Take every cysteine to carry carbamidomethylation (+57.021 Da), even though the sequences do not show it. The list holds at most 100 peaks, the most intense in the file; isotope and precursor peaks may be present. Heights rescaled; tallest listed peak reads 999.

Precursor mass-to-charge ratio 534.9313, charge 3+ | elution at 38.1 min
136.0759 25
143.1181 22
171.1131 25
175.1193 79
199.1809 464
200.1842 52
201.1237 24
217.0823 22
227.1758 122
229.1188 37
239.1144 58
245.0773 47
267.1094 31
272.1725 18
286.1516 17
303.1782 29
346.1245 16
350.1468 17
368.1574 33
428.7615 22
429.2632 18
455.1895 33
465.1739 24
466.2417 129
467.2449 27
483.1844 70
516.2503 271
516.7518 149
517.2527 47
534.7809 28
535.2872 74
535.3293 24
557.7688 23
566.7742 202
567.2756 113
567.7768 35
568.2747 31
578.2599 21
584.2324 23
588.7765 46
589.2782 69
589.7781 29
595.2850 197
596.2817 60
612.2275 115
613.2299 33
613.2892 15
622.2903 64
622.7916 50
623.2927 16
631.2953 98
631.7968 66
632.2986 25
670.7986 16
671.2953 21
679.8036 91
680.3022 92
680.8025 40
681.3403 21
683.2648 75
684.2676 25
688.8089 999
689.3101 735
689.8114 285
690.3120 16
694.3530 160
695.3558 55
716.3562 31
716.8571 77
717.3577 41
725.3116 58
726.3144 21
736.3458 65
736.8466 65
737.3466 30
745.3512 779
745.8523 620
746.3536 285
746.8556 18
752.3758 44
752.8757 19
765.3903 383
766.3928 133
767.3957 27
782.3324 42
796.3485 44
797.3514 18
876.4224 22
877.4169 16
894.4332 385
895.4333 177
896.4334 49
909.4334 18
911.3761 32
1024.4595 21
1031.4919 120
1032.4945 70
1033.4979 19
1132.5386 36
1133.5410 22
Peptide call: ILDETHEAVEYQR, very strong
Bond coverage: 12 of 12
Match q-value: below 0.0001
Neutral mass: 1601.772 Da
Annotation: 136.0759 Imm-Y, 143.1181 int AV-CO, 171.1131 int AV, 175.1193 y1, 199.1809 a2, 200.1842 a2 iso1, 201.1237 int LD-CO, 217.0823 int DE-CO, 227.1758 b2, 229.1188 int LD, 239.1144 int TH, 245.0773 int DE, 267.1094 int HE, 286.1516 y2-NH3, 303.1782 y2, 346.1245 int DET, 350.1468 int ETH-H2O, 368.1574 int ETH, 466.2417 y3, 467.2449 y3 iso1, 483.1844 int DETH, 516.2503 y8^2+, 516.7518 y8^2+ iso1, 517.2527 y8^2+ iso2, 557.7688 y9-H2O^2+, 566.7742 y9^2+, 567.2756 y9^2+ iso1, 567.7768 y9^2+ iso2, 568.2747 y9^2+ iso3, 578.2599 y4-NH3, 595.2850 y4, 622.2903 y10-H2O^2+, 622.7916 y10-H2O^2+ iso1, 623.2927 y10-H2O^2+ iso2, 631.2953 y10^2+, 631.7968 y10^2+ iso1, 632.2986 y10^2+ iso2, 679.8036 y11-H2O^2+, 680.3022 y11-NH3^2+, 680.8025 y11-NH3^2+ iso1, 688.8089 y11^2+, 689.3101 y11^2+ iso1, 689.8114 y11^2+ iso2, 690.3120 y11^2+ iso3, 694.3530 y5, 695.3558 y5 iso1, 736.3458 y12-H2O^2+, 736.8466 y12-H2O^2+ iso1, 737.3466 y12-H2O^2+ iso2, 745.3512 y12^2+, 745.8523 y12^2+ iso1, 746.3536 y12^2+ iso2, 746.8556 y12^2+ iso3, 765.3903 y6, 766.3928 y6 iso1, 767.3957 y6 iso2, 876.4224 y7-H2O, 894.4332 y7, 895.4333 y7 iso1, 896.4334 y7 iso2, 909.4334 b8, 1031.4919 y8, 1032.4945 y8 iso1, 1033.4979 y8 iso2, 1132.5386 y9, 1133.5410 y9 iso1

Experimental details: Species: Cricetulus griseus. Experimental condition: strain: CHO-K1GS (non-antibody producing); material: cell pellet; medium: CD FortiCHO with 4 mM L-glutamine; treatment: cycloheximide before harvest; dose: 100 µg/ml for 5 min; time: 96 h (exponential phase). Protein cleavage by trypsin. Spectra were recorded on Orbitrap Eclipse using HCD fragmentation.